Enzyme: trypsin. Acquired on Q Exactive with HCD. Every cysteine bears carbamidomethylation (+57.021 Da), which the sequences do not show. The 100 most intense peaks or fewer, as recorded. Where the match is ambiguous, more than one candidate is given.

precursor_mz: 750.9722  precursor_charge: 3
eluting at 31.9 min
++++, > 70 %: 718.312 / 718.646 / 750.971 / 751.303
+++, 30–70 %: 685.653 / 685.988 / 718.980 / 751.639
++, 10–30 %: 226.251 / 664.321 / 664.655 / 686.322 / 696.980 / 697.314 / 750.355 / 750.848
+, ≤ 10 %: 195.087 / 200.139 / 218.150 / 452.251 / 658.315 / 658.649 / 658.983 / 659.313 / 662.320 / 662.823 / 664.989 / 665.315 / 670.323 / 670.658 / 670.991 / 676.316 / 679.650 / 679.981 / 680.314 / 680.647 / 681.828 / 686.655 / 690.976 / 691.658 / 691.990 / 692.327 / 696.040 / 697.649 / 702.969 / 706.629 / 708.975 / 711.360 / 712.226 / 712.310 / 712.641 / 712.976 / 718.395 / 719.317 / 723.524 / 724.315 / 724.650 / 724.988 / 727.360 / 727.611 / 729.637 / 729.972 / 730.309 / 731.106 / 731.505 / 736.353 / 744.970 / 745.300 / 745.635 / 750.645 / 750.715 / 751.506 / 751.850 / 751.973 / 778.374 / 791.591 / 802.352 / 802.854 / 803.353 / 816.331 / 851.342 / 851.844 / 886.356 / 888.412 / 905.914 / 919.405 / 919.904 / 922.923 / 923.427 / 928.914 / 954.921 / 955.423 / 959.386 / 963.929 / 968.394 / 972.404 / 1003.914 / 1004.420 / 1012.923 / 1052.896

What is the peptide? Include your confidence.
GHS(ph)RENS(ph)LEM(ox)RPNDSFAK
Probability correct: 0.99
Also possible: nothing close

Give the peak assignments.
195.09 [b2]; 200.14 [y2-H2O]; 218.15 [y2]; 452.25 [y4]; 662.32 [y11^2+]; 662.82 [y11^2+ isotope]; 718.31 [precursor-H3PO4^3+]; 718.65 [precursor-H3PO4^3+ isotope]; 718.98 [precursor-H3PO4^3+ 2nd isotope]; 719.32 [precursor-H3PO4^3+ 3rd isotope]; 729.64 [precursor-CH4SO^3+]; 729.97 [precursor-CH4SO^3+ isotope]; 730.31 [precursor-CH4SO^3+ 2nd isotope]; 744.97 [precursor-H2O^3+]; 745.30 [precursor-NH3^3+]; 745.64 [precursor-NH3^3+ isotope]; 750.97 [precursor^3+]; 751.30 [precursor^3+ isotope]; 751.64 [precursor^3+ 2nd isotope]; 751.97 [precursor^3+ 3rd isotope]; 778.37 [y7]; 851.34 [b14-H3PO4^2+]; 851.84 [b14-H3PO4^2+ isotope]; 968.39 [b16-H3PO4^2+]; 1003.91 [b17-H3PO4^2+]; 1004.42 [b17-H3PO4^2+ isotope]; 1052.90 [b17^2+]

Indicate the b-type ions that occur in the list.
b2 and b17.

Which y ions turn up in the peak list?
y2, y4, y7 and y11.

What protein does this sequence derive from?
Regulator of Vps4 activity in the MVB pathway protein (ISTL4, F4JNM2), residues 406 to 423 (not unique: other genes encoding it, 3).